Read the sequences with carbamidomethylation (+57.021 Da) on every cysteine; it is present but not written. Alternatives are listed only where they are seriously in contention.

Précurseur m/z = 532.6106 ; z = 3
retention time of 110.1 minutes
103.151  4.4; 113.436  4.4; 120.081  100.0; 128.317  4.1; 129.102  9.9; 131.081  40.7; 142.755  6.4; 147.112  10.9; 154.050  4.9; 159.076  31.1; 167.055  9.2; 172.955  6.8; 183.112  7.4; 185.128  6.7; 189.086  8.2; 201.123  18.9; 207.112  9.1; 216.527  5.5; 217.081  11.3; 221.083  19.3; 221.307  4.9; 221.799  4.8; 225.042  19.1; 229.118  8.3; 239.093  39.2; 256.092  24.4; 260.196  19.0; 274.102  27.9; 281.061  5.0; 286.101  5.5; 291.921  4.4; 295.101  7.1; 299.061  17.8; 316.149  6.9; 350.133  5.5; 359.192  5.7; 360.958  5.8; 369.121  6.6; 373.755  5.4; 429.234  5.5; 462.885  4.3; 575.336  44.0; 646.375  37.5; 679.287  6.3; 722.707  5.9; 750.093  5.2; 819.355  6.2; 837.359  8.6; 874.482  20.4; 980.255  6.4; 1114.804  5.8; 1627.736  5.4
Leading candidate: SALSESFDLASDIIK
Est. probability: 99%
Other contenders: none
PTMs: none; Formula: C70H114N16O26; Precursor mass error: +0.6 ppm; Share of listed intensity explained: 66%; Cleavages seen: 8 of 14; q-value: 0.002; Order not shown by the fragments: S1-A2, L3-S4, E5-F7, S11-I13
What each peak is:
103.151  4.4 = n/a; 113.436  4.4 = n/a; 120.081  100.0 = imm(F); 128.317  4.1 = n/a; 129.102  9.9 = y1-18; 131.081  40.7 = a2; 142.755  6.4 = n/a; 147.112  10.9 = y1; 154.050  4.9 = n/a; 159.076  31.1 = b2; 167.055  9.2 = n/a; 172.955  6.8 = n/a; 183.112  7.4 = internal LS-18; 185.128  6.7 = internal AL; 189.086  8.2 = internal SE-28; 201.123  18.9 = internal LS; 207.112  9.1 = n/a; 216.527  5.5 = n/a; 217.081  11.3 = internal SE; 221.083  19.3 = n/a; 221.307  4.9 = n/a; 221.799  4.8 = n/a; 225.042  19.1 = n/a; 229.118  8.3 = internal DL; 239.093  39.2 = n/a; 256.092  24.4 = internal ASD-18; 260.196  19.0 = y2; 274.102  27.9 = internal ASD; 281.061  5.0 = n/a; 286.101  5.5 = n/a; 291.921  4.4 = n/a; 295.101  7.1 = n/a; 299.061  17.8 = n/a; 316.149  6.9 = internal SDI; 350.133  5.5 = internal SFD; 359.192  5.7 = b4; 360.958  5.8 = n/a; 369.121  6.6 = n/a; 373.755  5.4 = n/a; 429.234  5.5 = y8-17^2+; 462.885  4.3 = n/a; 575.336  44.0 = y5; 646.375  37.5 = y6; 679.287  6.3 = n/a; 722.707  5.9 = n/a; 750.093  5.2 = n/a; 819.355  6.2 = b8-18; 837.359  8.6 = b8; 874.482  20.4 = y8; 980.255  6.4 = n/a; 1114.804  5.8 = n/a; 1627.736  5.4 = n/a

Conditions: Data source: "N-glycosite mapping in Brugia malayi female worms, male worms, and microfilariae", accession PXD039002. Sample species: Brugia malayi. Sample conditions: material: whole worms; time: adult female; treatment: PNGase F deglycosylation in 18O water; extract: total tryptic peptides (no enrichment). Protein digestion was performed with trypsin. Instrument: Q Exactive; fragmentation: HCD.